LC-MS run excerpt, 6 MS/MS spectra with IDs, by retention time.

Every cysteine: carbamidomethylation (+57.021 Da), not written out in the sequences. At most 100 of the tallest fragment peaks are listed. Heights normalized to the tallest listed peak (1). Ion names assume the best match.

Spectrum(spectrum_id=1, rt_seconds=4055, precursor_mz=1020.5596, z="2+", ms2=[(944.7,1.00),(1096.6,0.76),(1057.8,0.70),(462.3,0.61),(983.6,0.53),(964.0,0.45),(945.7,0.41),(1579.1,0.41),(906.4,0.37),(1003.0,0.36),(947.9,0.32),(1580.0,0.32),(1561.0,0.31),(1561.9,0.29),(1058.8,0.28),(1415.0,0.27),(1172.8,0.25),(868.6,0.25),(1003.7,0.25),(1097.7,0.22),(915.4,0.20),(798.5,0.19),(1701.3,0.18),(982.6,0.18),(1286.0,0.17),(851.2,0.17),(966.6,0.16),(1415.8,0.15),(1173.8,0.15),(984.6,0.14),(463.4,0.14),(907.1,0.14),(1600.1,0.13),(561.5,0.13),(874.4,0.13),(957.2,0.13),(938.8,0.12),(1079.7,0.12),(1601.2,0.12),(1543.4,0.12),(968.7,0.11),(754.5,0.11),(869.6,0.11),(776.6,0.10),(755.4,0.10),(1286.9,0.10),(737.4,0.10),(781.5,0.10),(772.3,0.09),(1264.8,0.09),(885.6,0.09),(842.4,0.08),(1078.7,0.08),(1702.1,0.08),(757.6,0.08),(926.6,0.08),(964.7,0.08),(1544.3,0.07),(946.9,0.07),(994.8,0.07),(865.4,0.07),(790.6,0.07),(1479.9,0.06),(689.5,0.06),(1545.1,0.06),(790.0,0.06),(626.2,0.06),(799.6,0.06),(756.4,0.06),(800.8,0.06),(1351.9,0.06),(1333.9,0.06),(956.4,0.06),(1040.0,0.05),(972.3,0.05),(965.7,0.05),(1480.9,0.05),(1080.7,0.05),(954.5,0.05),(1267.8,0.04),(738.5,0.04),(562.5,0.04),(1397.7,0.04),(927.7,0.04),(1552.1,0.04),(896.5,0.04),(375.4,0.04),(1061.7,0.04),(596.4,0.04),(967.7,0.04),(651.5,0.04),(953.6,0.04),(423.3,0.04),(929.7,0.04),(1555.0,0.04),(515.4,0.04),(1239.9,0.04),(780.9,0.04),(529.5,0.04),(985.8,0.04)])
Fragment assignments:
462.3	y4
561.5	y5 +V
689.5	y6 +K
776.6	y7 +S
944.7	y9 +PA
1057.8	y10 +I
529.5	y10^2
1172.8	y11 +D
1286.0	y12 +I
1415.0	y13 +E
772.3	y14^2 +K
1600.1	y15 +G
851.2	y16^2 +T
915.4	y17^2 +Q
964.0	y18^2 +P
868.6	b8
983.6	b9 +D
1096.6	b10 +I
1264.8	b12 +PA
1351.9	b13 +S
1479.9	b14 +K
1579.1	b15 +V
947.9	b18^2 +PAF
926.6	y9-18
1267.8	y12-18
423.3	b4-18
737.4	b7-18
966.6	b9-17
1078.7	b10-18
1079.7	b10-17
1333.9	b13-18
1561.0	b15-18
463.4	y4 M+1
562.5	y5 M+1
869.6	b8 M+1
945.7	y9 M+1
967.7	b9-17 M+1
984.6	b9 M+1
1058.8	y10 M+1
1080.7	b10-17 M+1
1097.7	b10 M+1
1173.8	y11 M+1
1286.9	y12 M+1
1415.8	y13 M+1
1480.9	b14 M+1
1580.0	b15 M+1
1601.2	y15 M+1
Assignment: NPQTGKEIDIPASKVPAFK
Conf.: very strong
Modified residues: none
Bond coverage: 15 of 18
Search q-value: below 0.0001
Neutral mass: 2039.105 Da

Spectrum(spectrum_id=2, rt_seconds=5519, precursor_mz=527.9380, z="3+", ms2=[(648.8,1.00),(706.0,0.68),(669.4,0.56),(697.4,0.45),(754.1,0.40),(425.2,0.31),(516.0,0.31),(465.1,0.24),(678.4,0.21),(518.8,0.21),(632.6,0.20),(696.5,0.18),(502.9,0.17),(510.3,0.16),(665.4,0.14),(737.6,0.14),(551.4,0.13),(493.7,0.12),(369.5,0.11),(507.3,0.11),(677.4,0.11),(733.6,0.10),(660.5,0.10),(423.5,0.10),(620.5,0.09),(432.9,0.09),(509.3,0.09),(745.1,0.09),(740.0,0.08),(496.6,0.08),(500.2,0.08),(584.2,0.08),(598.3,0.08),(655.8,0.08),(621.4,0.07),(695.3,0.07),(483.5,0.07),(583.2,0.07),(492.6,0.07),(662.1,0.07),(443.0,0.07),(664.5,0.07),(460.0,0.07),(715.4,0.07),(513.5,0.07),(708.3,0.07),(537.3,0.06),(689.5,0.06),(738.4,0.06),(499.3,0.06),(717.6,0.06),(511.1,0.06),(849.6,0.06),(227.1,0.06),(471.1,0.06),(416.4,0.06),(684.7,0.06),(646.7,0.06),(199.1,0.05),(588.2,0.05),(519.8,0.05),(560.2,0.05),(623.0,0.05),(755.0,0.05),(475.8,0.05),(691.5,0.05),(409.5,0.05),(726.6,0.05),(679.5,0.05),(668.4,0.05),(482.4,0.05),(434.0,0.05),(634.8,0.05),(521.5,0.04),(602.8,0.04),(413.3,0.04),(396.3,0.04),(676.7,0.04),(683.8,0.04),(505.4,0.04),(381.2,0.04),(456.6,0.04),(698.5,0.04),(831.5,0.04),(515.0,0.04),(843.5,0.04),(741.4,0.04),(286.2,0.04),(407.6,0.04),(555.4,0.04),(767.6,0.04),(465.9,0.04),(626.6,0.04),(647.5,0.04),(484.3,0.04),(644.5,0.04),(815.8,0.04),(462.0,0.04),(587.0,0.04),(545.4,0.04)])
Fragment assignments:
551.4	y4
665.4	y5 +N
425.2	y7^2 +PS
678.4	y11^2
632.6	b5
733.6	b6 +T
507.3	b9-18^2
Assignment: LIYIETPSNPCFK
Conf.: very strong
Modified residues: only the fixed ones
Bond coverage: 5 of 12
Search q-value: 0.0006
Neutral mass: 1580.792 Da

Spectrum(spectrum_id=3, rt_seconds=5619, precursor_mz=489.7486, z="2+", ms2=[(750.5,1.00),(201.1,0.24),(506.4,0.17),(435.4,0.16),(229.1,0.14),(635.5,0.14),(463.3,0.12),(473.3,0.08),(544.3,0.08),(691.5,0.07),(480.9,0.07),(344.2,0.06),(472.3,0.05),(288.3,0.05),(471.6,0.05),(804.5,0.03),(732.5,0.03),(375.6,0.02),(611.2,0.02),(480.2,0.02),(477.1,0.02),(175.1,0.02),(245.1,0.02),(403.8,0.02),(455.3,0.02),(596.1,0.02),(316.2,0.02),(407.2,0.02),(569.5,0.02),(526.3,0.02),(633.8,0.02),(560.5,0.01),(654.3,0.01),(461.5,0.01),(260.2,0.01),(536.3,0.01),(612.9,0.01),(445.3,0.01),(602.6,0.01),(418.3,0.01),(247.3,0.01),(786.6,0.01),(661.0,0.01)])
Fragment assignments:
175.1	y1 +R
288.3	y2 +L
435.4	y3 +F
506.4	y4 +A
635.5	y5 +E
750.5	y6 +D
229.1	b2 +DI
344.2	b3 +D
473.3	b4 +E
544.3	b5 +A
691.5	b6 +F
804.5	b7 +L
732.5	y6-18
201.1	a2
480.9	precursor-18^2
Assignment: DIDEAFLR
Conf.: very strong
Modified residues: none
Bond coverage: 6 of 7
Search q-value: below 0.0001
Neutral mass: 977.483 Da

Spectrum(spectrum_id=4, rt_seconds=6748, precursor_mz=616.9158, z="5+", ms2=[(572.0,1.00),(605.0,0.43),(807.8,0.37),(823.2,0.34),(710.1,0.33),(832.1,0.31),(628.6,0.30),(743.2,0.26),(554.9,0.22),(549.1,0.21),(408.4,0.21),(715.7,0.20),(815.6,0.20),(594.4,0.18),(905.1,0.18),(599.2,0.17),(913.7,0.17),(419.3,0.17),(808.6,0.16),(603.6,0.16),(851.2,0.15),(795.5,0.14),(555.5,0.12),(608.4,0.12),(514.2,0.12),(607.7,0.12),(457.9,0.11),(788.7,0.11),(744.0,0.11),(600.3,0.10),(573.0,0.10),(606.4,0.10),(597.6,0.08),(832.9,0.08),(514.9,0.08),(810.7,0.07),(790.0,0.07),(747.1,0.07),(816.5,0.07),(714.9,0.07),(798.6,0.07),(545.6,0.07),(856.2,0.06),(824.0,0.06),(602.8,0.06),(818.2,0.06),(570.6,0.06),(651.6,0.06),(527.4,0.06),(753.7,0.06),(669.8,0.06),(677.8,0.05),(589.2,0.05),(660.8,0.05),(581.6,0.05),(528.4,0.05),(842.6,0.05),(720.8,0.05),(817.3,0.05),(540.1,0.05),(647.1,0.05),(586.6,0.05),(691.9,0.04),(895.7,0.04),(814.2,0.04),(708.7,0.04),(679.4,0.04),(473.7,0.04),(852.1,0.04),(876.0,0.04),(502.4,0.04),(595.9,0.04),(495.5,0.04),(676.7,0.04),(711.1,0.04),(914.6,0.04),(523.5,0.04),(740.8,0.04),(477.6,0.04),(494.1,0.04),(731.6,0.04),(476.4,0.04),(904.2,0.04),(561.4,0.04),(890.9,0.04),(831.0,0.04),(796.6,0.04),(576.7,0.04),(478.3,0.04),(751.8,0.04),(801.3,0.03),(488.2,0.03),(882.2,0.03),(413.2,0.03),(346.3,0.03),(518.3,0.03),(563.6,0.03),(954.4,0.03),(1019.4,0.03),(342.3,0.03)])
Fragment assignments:
815.6	y7
457.9	y8^2 +V
572.0	y10^2 +DI
628.6	y11^2 +I
710.1	y12^2 +Y
788.7	b14^2
832.1	b15^2 +S
913.7	b16^2 +Y
823.2	b15-18^2
514.2	b5-18 or y9^2
816.5	y7 M+1
Assignment: SPTDMNKPFVAICNSYIDIVPGHVHLR
Conf.: strong
Modified residues: only the fixed ones
Bond coverage: 6 of 26
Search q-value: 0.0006
Neutral mass: 3079.543 Da

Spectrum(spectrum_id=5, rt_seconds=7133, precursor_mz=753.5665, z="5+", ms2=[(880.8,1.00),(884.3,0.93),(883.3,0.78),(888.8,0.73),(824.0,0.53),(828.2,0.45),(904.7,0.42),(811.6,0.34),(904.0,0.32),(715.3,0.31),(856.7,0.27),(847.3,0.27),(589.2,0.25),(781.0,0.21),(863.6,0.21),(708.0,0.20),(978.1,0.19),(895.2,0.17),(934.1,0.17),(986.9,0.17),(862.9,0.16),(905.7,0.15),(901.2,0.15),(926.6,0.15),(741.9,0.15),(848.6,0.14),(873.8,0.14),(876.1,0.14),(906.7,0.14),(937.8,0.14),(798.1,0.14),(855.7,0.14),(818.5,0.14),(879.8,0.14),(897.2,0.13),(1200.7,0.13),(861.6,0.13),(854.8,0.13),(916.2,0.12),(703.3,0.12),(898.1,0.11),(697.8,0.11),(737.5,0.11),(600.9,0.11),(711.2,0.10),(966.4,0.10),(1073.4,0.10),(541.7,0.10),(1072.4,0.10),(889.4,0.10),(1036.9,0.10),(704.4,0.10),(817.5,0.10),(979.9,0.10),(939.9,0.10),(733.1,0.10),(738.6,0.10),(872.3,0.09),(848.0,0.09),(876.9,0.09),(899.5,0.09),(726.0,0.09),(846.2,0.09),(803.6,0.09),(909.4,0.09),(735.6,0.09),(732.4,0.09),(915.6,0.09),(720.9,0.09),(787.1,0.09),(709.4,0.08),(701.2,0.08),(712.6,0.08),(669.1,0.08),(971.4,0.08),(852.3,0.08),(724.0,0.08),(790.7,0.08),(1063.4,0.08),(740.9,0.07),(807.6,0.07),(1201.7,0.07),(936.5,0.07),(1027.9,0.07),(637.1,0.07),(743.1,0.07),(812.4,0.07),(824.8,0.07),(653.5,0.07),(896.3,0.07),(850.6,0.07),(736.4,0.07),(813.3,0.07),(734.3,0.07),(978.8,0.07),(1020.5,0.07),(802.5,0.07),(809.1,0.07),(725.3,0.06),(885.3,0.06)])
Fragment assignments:
889.4	y7
1200.7	y10 +PDV
811.6	y14^2
904.0	y16^2 +NA
936.5	b8
798.1	b14^2
715.3	b19^3
855.7	b15^2 or b23^3
1201.7	y10 M+1
Assignment: NVEIHDVESSKDLQDTFNAINGHPDVMHFVEVK
Conf.: very strong
Modified residues: none
Bond coverage: 6 of 32
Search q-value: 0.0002
Neutral mass: 3762.796 Da

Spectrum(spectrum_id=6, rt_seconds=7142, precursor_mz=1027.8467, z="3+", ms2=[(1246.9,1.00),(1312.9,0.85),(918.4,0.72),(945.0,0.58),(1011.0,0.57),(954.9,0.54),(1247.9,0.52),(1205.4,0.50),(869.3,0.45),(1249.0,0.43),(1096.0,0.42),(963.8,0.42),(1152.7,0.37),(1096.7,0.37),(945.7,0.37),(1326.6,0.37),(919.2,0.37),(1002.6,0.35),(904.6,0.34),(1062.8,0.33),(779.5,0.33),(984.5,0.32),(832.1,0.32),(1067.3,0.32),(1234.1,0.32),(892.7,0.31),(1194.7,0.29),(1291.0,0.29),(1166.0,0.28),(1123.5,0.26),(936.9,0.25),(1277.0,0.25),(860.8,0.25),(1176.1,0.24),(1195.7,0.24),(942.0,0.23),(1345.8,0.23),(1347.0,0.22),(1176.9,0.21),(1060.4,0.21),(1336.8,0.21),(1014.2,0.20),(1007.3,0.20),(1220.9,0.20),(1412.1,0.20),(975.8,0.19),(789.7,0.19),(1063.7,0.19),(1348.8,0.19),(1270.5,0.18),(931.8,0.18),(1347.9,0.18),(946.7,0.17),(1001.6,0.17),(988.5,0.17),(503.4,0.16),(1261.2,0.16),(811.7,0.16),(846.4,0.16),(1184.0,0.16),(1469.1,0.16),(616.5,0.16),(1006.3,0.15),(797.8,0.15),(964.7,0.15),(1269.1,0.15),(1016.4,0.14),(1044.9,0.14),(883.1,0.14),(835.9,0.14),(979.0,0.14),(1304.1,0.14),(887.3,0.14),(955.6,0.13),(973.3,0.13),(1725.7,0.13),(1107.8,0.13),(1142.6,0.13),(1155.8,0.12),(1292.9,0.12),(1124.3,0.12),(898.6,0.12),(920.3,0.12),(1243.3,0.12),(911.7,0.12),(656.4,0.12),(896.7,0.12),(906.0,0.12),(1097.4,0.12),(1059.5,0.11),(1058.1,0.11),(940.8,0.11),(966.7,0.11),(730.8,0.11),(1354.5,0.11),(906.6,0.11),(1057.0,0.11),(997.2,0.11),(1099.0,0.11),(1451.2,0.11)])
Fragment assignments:
503.4	y5
616.5	y6 +L
779.5	y7 +Y
892.7	y8 +L
963.8	y9 +A
1062.8	y10 +V
1246.9	y12 +AI
1345.8	y13 +V
945.0	y17^2
1123.5	y20^2 +LED
1194.7	b10
869.3	b14^2
1060.4	b18^2
1096.0	b19^2 +A
656.4	b6-18
964.7	y9 M+1
1063.7	y10 M+1
1195.7	b10 M+1
1247.9	y12 M+1
1347.0	y13 M+1
Assignment: TNDKSQYLEDYNQHVAIVALYLANGNK
Conf.: strong
Modified residues: none
Bond coverage: 10 of 26
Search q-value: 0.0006
Neutral mass: 3080.518 Da

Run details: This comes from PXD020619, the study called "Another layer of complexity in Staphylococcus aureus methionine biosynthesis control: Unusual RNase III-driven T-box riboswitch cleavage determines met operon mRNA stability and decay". The sample is from Staphylococcus aureus subsp. aureus str. Newman. For digestion, trypsin was used. These are CID spectra. Expect fragment mass errors of up to 0.5 m/z.